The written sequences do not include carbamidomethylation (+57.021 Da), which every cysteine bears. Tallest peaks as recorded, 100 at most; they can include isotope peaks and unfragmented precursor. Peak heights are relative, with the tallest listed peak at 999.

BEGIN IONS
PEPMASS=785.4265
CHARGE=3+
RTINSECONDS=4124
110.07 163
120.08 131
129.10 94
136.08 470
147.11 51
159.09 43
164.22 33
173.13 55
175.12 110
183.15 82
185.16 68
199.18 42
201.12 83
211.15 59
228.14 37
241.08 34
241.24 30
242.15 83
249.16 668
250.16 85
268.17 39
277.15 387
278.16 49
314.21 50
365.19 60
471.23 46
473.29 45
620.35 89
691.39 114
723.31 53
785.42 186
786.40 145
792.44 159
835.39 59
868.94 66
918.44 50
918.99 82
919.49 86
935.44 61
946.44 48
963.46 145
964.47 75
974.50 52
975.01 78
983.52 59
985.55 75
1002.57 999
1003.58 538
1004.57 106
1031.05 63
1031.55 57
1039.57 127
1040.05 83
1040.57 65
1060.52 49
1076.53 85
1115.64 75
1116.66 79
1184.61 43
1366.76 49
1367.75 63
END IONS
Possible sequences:
- LYLQDNQINHIPLTAFANLR (0.90)
Theoretical neutral mass: 2353.2543 Da | Explained intensity: 71% | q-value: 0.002
Fragment matches:
- 175.12: y1
- 620.35: y5
- 691.39: y6
- 792.44: y7
- 1002.57: y9
- 1366.76: y12
- 918.99: y16++
- 1039.57: y18++
- 277.15: b2
- 985.55: y9-NH3
- 974.50: y17-NH3++
- 1031.05: y18-NH3++
- 249.16: a2
- 785.42: precursor+++
- 183.15: internal-IP-CO
- 211.15: internal-IP
- 242.15: internal-LQ
- 365.19: internal-INH
- 110.07: imm(H)
- 120.08: imm(F)
- 136.08: imm(Y)
- 250.16: a2 isotope
- 278.16: b2 isotope
- 919.49: y16++ isotope
- 975.01: y17-NH3++ isotope
- 1003.58: y9 isotope
- 1031.55: y18-NH3++ isotope
- 1367.75: y12 isotope

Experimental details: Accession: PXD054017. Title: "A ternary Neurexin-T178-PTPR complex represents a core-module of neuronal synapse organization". The study covers Mus musculus and Rattus norvegicus. Proteins were digested with trypsin.